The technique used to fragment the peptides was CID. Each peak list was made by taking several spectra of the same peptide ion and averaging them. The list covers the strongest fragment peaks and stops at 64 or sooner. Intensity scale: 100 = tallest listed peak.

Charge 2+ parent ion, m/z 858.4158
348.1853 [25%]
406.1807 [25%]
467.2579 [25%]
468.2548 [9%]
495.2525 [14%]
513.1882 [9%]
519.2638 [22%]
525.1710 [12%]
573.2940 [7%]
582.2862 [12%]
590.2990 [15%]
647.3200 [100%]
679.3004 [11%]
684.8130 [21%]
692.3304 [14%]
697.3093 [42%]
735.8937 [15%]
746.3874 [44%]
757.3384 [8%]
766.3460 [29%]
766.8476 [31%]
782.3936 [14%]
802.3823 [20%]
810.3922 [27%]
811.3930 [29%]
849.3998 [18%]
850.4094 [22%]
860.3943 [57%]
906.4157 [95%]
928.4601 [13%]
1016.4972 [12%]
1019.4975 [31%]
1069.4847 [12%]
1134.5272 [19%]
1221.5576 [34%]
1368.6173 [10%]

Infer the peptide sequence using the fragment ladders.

The precursor appears at m/z 858.4158 with charge 2+; its neutral mass is 1714.817 Da.

y series, read from the C-terminus, starting from water plus a proton (19.018):
y(n) 406.1807: +387.1629 = a gap of unknown composition
y(n) 519.2638: +113.0831 = L/I
y(n) 590.2990: +71.0352 = A
y(n) 647.3200: +57.0210 = G
y(n) 746.3874: +99.0674 = V
y(n) 906.4157: +160.0283 = perhaps C + G (order unknown)
y(n) 1019.4975: +113.0818 = L/I
y(n) 1134.5272: +115.0297 = D
y(n) 1221.5576: +87.0304 = S
y(n) 1368.6173: +147.0597 = F
From the last y ion to the intact peptide (MH+): 347.21 = a gap of unknown composition

Beginning at a proton (1.007), read the b ions from the N-terminus:
b(n) 348.1853: +347.1780 = a gap of unknown composition
b(n) 495.2525: +147.0672 = F
b(n) 582.2862: +87.0337 = S
b(n) 697.3093: +115.0231 = D
b(n) 810.3922: +113.0829 = L/I
b(n) 1069.4847: +259.0925 = perhaps C + R, or M + Q (order unknown)

Together the steps give <gap 347.1780>FSDL<gap 160.0283>VGAL<gap 387.1629>, with each open stretch written as its mass. Each L may be isoleucine.

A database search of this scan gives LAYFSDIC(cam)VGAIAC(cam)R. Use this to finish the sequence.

LAY weighs 347.185, for the gap of 347.1780.
C(cam) weighs 160.031, for the gap of 160.0283.
AC(cam)R weighs 387.169, for the gap of 387.1629.
Calculated mass 1714.817 Da; observed 1714.817 Da.

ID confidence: almost certain, 99%
Peaks accounted for:
- y3, 406.1807
- y4, 519.2638
- y5, 590.2990
- y6, 647.3200
- y7, 746.3874
- y8, 906.4157
- y9, 1019.4975
- y10, 1134.5272
- y11, 1221.5576
- y12, 1368.6173
- y12++, 684.8130
- y13++, 766.3460
- b3, 348.1853
- b4, 495.2525
- b5, 582.2862
- b6, 697.3093
- b7, 810.3922
- b9, 1069.4847
- y13-H2O++, 757.3384
- b6-H2O, 679.3004
- a4, 467.2579
- a7, 782.3936
- precursor-H2O++, 849.3998
- int. YFSD, 513.1882
- a4 13C, 468.2548
- y13++ 13C, 766.8476